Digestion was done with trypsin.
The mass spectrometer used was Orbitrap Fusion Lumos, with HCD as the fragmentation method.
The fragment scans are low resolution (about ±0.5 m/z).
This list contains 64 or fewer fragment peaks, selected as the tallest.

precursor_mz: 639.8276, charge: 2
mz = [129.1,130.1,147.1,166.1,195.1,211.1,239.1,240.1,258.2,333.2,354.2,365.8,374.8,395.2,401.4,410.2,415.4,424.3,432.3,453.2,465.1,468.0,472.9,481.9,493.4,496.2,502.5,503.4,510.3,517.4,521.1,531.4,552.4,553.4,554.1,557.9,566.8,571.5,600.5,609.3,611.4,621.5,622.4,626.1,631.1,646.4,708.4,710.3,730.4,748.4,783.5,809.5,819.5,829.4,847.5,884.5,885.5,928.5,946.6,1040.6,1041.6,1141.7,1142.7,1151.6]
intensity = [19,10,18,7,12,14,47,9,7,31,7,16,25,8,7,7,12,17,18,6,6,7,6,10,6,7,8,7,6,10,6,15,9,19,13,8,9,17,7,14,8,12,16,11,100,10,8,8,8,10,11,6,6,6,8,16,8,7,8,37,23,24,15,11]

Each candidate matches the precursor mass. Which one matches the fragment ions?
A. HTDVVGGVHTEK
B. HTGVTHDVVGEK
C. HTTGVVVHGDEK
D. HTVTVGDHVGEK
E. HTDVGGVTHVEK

B

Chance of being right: 99%
Fragment matches: p-H2O(2+) = 631.1; b2 = 239.1; y10 = 1040.6; y3 = 333.2; b7(2+) = 374.8; y11 = 1141.7; y10 M+1 = 1041.6; y1-H2O = 129.1; y4 = 432.3; y1 = 147.1; y11(2+) = 571.5; b8(2+) = 424.3; y8 = 884.5; y5 = 531.4; y11 M+1 = 1142.7; a2 = 211.1; y7 = 783.5; y6 = 646.4; b7 = 748.4; b11(2+) = 566.8; b9 = 946.6; b4 = 395.2; b10(2+) = 502.5; y8 M+1 = 885.5; b8 = 847.5; b7-H2O = 730.4; b9-H2O = 928.5; y2-H2O = 258.2; b5 = 496.2; b8-H2O = 829.4; a8 = 819.5